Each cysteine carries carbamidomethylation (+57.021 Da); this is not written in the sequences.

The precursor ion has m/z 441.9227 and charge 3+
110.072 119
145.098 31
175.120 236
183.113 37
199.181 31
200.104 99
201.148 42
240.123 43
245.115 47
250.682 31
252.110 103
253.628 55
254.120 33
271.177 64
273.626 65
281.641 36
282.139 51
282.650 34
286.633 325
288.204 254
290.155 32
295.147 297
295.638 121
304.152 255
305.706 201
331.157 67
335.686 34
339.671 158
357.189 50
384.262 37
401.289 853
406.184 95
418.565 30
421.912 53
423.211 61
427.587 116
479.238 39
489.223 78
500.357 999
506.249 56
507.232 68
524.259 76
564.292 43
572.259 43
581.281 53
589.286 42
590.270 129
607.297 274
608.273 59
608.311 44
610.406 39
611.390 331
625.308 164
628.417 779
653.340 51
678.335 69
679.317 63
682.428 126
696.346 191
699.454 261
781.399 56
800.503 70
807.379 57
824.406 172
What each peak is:
- y1+, 175.120
- y2+, 288.204
- y3+, 401.289
- y3++, 201.148
- y4+, 500.357
- y4++, 250.682
- y5+, 628.417
- y6+, 699.454
- y7+, 800.503
- b3+, 423.211
- b4+, 524.259
- b5+, 625.308
- b6+, 696.346
- b7+, 824.406
- y2-NH3+, 271.177
- y3-NH3+, 384.262
- y5-NH3+, 611.390
- y6-NH3+, 682.428
- b3-NH3+, 406.184
- b4-H2O+, 506.249
- b4-NH3+, 507.232
- b4-H2O++, 253.628
- b4-NH3++, 254.120
- b5-H2O+, 607.297
- b5-H2O++, 304.152
- b6-H2O+, 678.335
- b6-NH3+, 679.317
- b6-H2O++, 339.671
- b7-NH3+, 807.379
- internal-AQ, 200.104
- immonium H, 110.072
Top candidate: [Carbamyl]-HNKTTAQVLIR 60%; alternatively HNK[Carbamyl]TTAQVLIR 40%
Positional isomers that this scan does not fully resolve.
Protein: Aldo-keto reductase family 1 member B1 (AKR1B1, P15121)
Precursor neutral mass: 1322.746 Da

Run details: Species sampled: Homo sapiens. The sample: clinical group: histologically normal; time: adult; material: adrenal gland; extract: SDS-PAGE gel protein fractionation; method: gel fractionation, LTQ Orbitrap Velos; fraction: 12. Digested with trypsin. MS/MS fragmentation: HCD.